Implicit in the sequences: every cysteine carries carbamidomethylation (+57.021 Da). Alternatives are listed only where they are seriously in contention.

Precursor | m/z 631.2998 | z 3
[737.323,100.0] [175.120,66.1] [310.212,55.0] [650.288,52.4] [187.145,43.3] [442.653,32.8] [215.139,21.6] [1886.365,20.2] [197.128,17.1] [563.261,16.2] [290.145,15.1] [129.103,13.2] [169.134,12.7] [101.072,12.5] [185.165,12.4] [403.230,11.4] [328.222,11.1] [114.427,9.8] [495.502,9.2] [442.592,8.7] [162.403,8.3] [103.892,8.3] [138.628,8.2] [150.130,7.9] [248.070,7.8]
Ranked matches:
1. LTIVQGDGQNESSCLDR	very strong, 99%
Theoretical neutral mass: 1890.8742 Da
Error: +1.8 ppm
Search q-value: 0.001
Protein: Glucose/galactose-binding lipoprotein (HMPREF9195_01199, A0AA87NS62)
Precursor neutral mass: 1890.878 Da
Peptide ends: one end was not made by the enzyme
Fragment ions:
y1	175.120
y2	290.145
y3	403.230
y4	563.261
y5	650.288
y6	737.323
b2	215.139
b3	328.222
b2-H2O	197.128
b3-H2O	310.212
a2	187.145
SC internal	248.070
imm(Q)	101.072

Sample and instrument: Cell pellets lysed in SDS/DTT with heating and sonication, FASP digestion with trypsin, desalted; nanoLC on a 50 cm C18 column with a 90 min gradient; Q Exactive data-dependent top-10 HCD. Recorded for this sample: material: cell pellet. Proteins were subjected to digestion with trypsin. The instrument in this experiment was Q Exactive.